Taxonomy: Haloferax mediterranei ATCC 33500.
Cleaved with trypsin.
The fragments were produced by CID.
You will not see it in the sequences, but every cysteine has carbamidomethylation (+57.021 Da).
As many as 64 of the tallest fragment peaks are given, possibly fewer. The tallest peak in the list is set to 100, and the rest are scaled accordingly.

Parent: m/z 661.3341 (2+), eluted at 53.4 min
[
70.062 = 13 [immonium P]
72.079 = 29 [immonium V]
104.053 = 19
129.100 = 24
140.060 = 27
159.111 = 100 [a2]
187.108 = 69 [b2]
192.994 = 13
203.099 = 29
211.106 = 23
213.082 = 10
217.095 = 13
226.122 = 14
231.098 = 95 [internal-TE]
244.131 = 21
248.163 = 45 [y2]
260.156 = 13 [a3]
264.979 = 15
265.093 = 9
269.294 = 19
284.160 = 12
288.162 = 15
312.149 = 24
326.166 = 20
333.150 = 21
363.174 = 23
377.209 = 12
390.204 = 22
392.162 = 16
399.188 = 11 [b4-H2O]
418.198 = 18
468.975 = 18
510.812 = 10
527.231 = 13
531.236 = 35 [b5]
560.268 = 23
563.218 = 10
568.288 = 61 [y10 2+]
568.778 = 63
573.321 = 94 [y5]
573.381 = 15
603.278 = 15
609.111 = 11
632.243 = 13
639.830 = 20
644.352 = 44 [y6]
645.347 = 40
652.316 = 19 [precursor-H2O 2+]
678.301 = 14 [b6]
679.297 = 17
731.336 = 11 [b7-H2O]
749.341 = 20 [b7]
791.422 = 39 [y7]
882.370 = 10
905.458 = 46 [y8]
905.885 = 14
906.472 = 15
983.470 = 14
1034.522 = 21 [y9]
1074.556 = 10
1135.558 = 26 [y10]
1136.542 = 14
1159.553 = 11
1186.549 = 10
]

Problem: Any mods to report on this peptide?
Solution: Nope.

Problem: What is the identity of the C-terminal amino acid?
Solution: Lysine, i.e. K.

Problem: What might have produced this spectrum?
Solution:
1. SVTENFAPLDTK (0.99)

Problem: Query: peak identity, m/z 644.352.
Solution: That peak, m/z 644.352, is y6: the last 6 residues (APLDTK), charge 1+.

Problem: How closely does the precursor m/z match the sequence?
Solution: From the calculated m/z, 661.3353, an error of -1.9 ppm follows.

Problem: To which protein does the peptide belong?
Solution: ABC transporter substrate-binding protein (oppA, I3R5P9), residues 522 to 533.

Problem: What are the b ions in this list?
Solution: b2, b5, b6 and b7.